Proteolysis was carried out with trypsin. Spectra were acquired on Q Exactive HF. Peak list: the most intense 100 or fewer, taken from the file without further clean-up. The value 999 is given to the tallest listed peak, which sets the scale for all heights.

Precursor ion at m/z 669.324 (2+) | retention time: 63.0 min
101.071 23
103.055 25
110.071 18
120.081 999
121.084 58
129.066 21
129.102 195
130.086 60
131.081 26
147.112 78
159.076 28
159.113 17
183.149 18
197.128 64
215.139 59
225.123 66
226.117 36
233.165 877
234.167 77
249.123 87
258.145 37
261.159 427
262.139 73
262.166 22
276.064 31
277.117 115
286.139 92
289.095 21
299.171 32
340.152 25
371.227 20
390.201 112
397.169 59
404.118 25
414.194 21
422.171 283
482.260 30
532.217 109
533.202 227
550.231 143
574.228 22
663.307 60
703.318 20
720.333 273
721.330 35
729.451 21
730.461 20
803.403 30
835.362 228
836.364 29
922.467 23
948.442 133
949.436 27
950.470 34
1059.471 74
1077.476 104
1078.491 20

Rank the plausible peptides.
LFEIDGIQC(cam)DK
Reliability: 99%
Other candidates: nothing close

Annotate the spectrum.
101.071 imm Q, 120.081 imm F, 121.084 imm F+i, 129.102 y1-H2O, 130.086 y1-NH3, 147.112 y1, 233.165 a2, 234.167 a2+i, 249.123 int(FE-CO), 261.159 b2, 262.139 y2, 262.166 b2+i, 276.064 int(C(cam)D), 277.117 int(FE), 286.139 int(IDG), 289.095 int(QC(cam)), 299.171 int(GIQ), 390.201 b3, 422.171 y3, 532.217 y4-H2O, 533.202 y4-NH3, 550.231 y4, 663.307 y5, 703.318 y6-NH3, 720.333 y6, 721.330 y6+i, 835.362 y7, 836.364 y7+i, 948.442 y8, 1059.471 b9-NH3, 1077.476 y9

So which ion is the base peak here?
The peak at m/z 120.081 is assigned to imm F, which represents the immonium ion of phenylalanine.

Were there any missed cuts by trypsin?
Zero.